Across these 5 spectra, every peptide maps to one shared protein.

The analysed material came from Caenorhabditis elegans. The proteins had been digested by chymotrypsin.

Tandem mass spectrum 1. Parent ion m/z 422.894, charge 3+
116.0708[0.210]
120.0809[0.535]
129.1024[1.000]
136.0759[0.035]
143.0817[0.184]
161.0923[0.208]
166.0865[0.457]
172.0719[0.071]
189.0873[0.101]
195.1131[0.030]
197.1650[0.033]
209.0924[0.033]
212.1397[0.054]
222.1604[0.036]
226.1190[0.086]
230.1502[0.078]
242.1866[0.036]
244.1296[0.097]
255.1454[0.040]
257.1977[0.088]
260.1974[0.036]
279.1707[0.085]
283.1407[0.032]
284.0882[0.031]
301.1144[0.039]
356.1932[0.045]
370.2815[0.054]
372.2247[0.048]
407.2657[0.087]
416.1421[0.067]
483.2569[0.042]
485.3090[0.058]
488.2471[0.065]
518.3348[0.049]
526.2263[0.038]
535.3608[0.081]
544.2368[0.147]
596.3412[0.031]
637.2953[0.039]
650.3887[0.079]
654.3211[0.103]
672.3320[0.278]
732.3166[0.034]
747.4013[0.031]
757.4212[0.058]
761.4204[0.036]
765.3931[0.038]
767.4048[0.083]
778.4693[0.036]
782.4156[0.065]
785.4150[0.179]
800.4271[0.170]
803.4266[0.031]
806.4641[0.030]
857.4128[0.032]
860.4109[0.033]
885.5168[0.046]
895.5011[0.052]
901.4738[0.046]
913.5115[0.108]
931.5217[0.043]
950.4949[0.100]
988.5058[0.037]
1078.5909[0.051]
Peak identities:
F immonium 120.08
y1+ 166.09
a2+ 161.09
b2+ 189.09
y8+ 950.49
y3+ 407.27
y2+ 279.17
y4+ 535.36
y5+ 650.39
int(GNED) 416.14
b5+ 488.25
int(DKKI) 485.31
int(KKI) 370.28
y9+ 1078.59
y4-NH3+ 518.33
int(DKK) 372.22
b4-H2O+ 356.19
int(GNE) 301.11
b9+ 988.51
y6-H2O+ 761.42
b7+ 732.32
b8+ 860.41
Best match: STKGNEDKKIF (confidence 99%)

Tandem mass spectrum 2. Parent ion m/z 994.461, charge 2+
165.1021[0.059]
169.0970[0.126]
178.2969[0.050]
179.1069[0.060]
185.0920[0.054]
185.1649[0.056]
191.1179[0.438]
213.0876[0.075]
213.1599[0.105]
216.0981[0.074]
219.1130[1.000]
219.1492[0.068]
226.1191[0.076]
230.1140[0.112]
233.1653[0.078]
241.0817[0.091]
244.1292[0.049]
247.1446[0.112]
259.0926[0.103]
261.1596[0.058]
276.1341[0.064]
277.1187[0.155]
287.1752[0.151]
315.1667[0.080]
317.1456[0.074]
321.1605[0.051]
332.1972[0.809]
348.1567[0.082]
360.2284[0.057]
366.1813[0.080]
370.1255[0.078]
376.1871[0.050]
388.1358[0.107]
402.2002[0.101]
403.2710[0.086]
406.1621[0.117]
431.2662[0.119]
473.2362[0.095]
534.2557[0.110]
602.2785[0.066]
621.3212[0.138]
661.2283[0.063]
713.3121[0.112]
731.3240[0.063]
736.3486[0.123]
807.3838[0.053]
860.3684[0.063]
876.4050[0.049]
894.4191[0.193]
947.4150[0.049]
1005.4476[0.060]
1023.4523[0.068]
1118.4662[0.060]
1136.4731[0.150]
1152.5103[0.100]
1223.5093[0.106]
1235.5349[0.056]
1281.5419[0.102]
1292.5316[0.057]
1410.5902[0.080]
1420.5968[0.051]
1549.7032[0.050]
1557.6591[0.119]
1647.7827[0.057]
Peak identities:
b2+ 219.11
b3+ 332.20
a2+ 191.12
y9+ 894.42
int(FE) 277.12
y6+ 621.32
y7+ 736.35
y14+ 1557.66
b4+ 431.27
int(FEE) 406.16
y2-H2O+ 230.11
int(VF) 247.14
int(EEE) 388.14
int(IV) 213.16
int(EE) 259.09
y12+ 1281.54
int(SADK) 402.20
y11+ 1152.51
int(EE-H2O) 241.08
a4+ 403.27
int(ADK) 315.17
y13+ 1410.59
int(EEE-H2O) 370.13
int(FI-CO) 233.17
y3-H2O+ 317.15
int(SQ) 216.10
int(VF-CO) 219.15
y10+ 1023.45
y10-H2O+ 1005.45
int(FI) 261.16
int(FIV) 360.23
int(IV-CO) 185.16
y8+ 807.38
b14-NH3+ 1549.70
int(VFE) 376.19
int(DK) 244.13
y9-H2O+ 876.41
Best match: AFIVFEEEESADKASSQT (confidence 99%)

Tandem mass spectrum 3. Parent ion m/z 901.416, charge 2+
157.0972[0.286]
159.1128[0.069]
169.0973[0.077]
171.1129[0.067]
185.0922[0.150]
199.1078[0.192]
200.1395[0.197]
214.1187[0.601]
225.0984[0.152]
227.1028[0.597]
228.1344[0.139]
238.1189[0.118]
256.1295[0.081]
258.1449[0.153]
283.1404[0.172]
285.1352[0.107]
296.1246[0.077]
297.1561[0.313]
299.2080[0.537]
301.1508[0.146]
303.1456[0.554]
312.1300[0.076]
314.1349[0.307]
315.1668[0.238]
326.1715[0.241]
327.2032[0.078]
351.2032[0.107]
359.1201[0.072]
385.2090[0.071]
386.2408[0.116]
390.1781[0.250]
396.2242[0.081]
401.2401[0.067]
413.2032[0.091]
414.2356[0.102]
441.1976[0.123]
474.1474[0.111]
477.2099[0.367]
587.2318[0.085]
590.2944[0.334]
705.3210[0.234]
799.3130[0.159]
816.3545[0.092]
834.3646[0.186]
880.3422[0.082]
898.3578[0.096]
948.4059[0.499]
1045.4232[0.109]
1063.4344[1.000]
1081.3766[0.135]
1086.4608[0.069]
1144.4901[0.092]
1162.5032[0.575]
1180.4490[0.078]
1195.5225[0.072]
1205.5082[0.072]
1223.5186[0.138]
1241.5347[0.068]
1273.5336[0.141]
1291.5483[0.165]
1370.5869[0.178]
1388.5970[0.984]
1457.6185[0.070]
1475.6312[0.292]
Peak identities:
y9+ 1063.43
y12+ 1388.60
b3+ 214.12
int(PE) 227.10
y10+ 1162.50
y2+ 303.15
a4+ 299.21
y8+ 948.41
y4+ 477.21
y5+ 590.29
int(SPE) 314.13
y13+ 1475.63
b2+ 157.10
y3+ 390.18
int(PEV) 326.17
int(GGIS) 315.17
y6+ 705.32
int(PE-CO) 199.11
y7+ 834.36
y12-H2O+ 1370.59
y11+ 1291.55
int(GIS) 258.14
int(SH) 225.10
int(SP) 185.09
y11-H2O+ 1273.53
int(GGI) 228.13
int(PEVN[+0.9840]) 441.20
a5+ 386.24
int(N[+0.9840]NED) 474.15
y9-H2O+ 1045.42
y2-H2O+ 285.14
b5+ 414.24
y7-H2O+ 816.35
y10-H2O+ 1144.49
int(SPEV) 413.20
b5-H2O+ 396.22
b4+ 327.20
int(SPE-H2O) 296.12
int(SSH) 312.13
b12-NH3+ 1195.52
int(N[+0.9840]NE) 359.12
y13-H2O+ 1457.62
int(GI) 171.11
Best match: VGGISPEVN[+0.9840]NEDLSSHF (confidence 90%); or VGGISPEVNN[+0.9840]EDLSSHF (confidence 5%)

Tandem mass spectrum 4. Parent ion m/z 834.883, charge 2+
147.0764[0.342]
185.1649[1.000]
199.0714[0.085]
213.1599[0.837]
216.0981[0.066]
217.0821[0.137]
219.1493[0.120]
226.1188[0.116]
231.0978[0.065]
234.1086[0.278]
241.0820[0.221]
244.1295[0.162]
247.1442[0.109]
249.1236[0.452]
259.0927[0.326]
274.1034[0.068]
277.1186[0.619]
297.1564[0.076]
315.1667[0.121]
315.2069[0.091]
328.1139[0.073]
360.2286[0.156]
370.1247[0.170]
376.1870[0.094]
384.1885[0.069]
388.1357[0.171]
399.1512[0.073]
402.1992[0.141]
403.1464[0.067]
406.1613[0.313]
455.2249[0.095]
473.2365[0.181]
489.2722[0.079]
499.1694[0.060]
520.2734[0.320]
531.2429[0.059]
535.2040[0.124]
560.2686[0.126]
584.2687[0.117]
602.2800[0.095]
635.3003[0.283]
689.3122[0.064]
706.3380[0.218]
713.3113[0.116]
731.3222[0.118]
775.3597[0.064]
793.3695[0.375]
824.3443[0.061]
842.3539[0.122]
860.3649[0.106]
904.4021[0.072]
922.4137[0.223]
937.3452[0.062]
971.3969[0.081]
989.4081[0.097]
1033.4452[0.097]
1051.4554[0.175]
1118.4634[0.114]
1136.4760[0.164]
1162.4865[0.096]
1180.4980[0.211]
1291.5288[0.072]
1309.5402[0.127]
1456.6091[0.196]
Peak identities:
a2+ 185.16
b2+ 213.16
int(FE) 277.12
int(FE-CO) 249.12
y8+ 793.37
y1+ 147.08
int(EE) 259.09
y5+ 520.27
int(FEE) 406.16
y6+ 635.30
y2+ 234.11
y9+ 922.41
int(EE-H2O) 241.08
y7+ 706.34
y11+ 1180.50
y13+ 1456.61
y10+ 1051.46
int(EEE) 388.14
int(EEE-H2O) 370.12
int(DK) 244.13
b3+ 360.23
int(SADK) 402.20
y2-NH3+ 217.08
y12+ 1309.54
int(FEEE) 535.20
int(ADK) 315.17
int(VF-CO) 219.15
int(VF) 247.14
y10-H2O+ 1033.45
y11-H2O+ 1162.49
int(VFE) 376.19
b4+ 489.27
y12-H2O+ 1291.53
y9-H2O+ 904.40
int(SAD) 274.10
int(ESAD) 403.15
y2-H2O+ 216.10
int(EE-CO) 231.10
y8-H2O+ 775.36
y7-NH3+ 689.31
Best match: IVFEEEESADKASSQ (confidence 99%)

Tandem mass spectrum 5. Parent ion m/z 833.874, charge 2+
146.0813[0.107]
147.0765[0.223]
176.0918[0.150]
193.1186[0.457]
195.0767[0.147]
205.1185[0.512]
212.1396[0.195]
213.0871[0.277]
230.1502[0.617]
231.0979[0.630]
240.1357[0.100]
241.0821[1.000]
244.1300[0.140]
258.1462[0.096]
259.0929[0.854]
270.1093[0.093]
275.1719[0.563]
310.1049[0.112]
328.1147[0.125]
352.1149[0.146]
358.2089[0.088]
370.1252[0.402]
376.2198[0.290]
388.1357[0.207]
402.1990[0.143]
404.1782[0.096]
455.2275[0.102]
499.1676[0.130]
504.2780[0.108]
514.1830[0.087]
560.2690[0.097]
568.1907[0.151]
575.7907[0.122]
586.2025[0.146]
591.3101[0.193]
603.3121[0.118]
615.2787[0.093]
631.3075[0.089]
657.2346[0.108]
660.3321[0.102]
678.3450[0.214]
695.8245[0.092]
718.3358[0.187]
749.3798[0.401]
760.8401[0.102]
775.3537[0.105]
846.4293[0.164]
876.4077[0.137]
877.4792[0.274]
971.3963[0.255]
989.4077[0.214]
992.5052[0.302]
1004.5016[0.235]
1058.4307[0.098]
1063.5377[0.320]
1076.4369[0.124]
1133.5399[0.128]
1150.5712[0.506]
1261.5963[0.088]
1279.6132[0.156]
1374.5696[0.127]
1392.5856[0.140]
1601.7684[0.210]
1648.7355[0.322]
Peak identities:
b2-H2O+ 241.08
b2+ 259.09
a2+ 231.10
int(TK) 230.15
y2+ 275.17
y11+ 1150.57
b3-H2O+ 370.13
y7+ 749.38
y10+ 1063.54
y9+ 992.51
y3+ 376.22
y8+ 877.48
b9-H2O+ 971.40
y1+ 147.08
y6+ 678.35
b9+ 989.41
b3+ 388.14
int(TK-H2O) 212.14
y5+ 591.31
y12+ 1279.61
b5-H2O+ 586.20
int(SADK) 402.20
int(DK) 244.13
b13+ 1392.59
b4-H2O+ 499.17
y11-NH3+ 1133.54
b13-H2O+ 1374.57
b10+ 1076.44
y11++ 575.79
b6-H2O+ 657.23
y4+ 504.28
y6-H2O+ 660.33
b14++ 760.84
b10-H2O+ 1058.43
y2-NH3+ 258.15
int(SSQT) 404.18
y13-H2O++ 695.82
y12-H2O++ 631.31
y3-H2O+ 358.21
y12-H2O+ 1261.60
Best match: EEEESADKASSQTKQ (confidence 99%)

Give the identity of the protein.
RRM domain-containing protein (sqd-1, Q4W5P0).

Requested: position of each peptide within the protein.
STKGNEDKKIF (22-32), VGGISPEVNNEDLSSHF (33-49), AFIVFEEEESADKASSQT (154-171), IVFEEEESADKASSQ (156-170), EEEESADKASSQTKQ (159-173).

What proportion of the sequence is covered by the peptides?
That is 48 of 308 residues, so 16%.